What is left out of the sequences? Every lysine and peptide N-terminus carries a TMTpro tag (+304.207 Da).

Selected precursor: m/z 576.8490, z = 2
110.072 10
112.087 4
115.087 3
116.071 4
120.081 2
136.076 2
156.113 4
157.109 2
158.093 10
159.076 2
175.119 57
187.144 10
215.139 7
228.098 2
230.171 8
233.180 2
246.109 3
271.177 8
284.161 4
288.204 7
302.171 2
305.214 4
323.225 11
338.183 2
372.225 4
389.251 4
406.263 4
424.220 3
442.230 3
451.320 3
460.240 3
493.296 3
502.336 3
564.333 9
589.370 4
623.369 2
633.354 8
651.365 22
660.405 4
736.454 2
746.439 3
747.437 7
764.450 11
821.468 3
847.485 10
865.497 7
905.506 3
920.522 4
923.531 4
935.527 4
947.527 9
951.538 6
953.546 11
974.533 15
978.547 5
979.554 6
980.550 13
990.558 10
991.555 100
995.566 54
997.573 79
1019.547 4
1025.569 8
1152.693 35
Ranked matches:
1. TSASLTIR (prob. 99%)
Mods: only the fixed ones | Chemical formula: C43[13C]7H90N12[15N]2O16 | Theoretical neutral mass: 1151.6835 Da | Cleavages seen: 7 of 7 | Source protein: Obscurin (OBSCN, Q5VST9) | Order not fixed by the main ion series: none
Annotated peaks:
110.072 10 unknown
112.087 4 R-NH3 immonium
115.087 3 unknown
116.071 4 unknown
120.081 2 unknown
136.076 2 unknown
156.113 4 unknown
157.109 2 y1-H2O+
158.093 10 y1-NH3+
159.076 2 unknown
175.119 57 y1+
187.144 10 unknown
215.139 7 unknown
228.098 2 int(SAS-H2O)
230.171 8 unknown
233.180 2 unknown
246.109 3 int(SAS)
271.177 8 y2-NH3+
284.161 4 int(SLT-H2O)
288.204 7 y2+
302.171 2 int(SLT)
305.214 4 intact tag
323.225 11 unknown
338.183 2 unknown
372.225 4 y3-NH3+
389.251 4 y3+
406.263 4 b1+
424.220 3 unknown
442.230 3 unknown
451.320 3 unknown
460.240 3 unknown
493.296 3 b2+
502.336 3 y4+
564.333 9 b3+
589.370 4 y5+
623.369 2 a4+
633.354 8 b4-H2O+
651.365 22 b4+
660.405 4 y6+
736.454 2 a5+
746.439 3 b5-H2O+
747.437 7 y7+
764.450 11 b5+
821.468 3 unknown
847.485 10 b6-H2O+
865.497 7 b6+
905.506 3 unknown
920.522 4 unknown
923.531 4 unknown
935.527 4 unknown
947.527 9 unknown
951.538 6 unknown
953.546 11 unknown
974.533 15 unknown
978.547 5 unknown
979.554 6 unknown
980.550 13 unknown
990.558 10 unknown
991.555 100 unknown
995.566 54 unknown
997.573 79 unknown
1019.547 4 unknown
1025.569 8 unknown
1152.693 35 precursor+

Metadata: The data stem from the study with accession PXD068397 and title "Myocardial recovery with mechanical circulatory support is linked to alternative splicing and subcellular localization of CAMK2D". Sample: Homo sapiens. Heart tissue reduced/alkylated (TCEP, chloroacetamide), SP3 Lys-C/trypsin digestion, TiO2 then Fe-NTA phosphopeptide enrichment, TMTpro labelling, high-pH reversed-phase fractionation into 12 fractions, nanoLC C18 on Q Exactive HF-X, DDA top15 HCD. Proteolysis was carried out with trypsin. For these measurements the instrument was Q Exactive HF-X. Peaks come from MaxQuant's processed lists, in which most multiply charged fragments are given as 1+.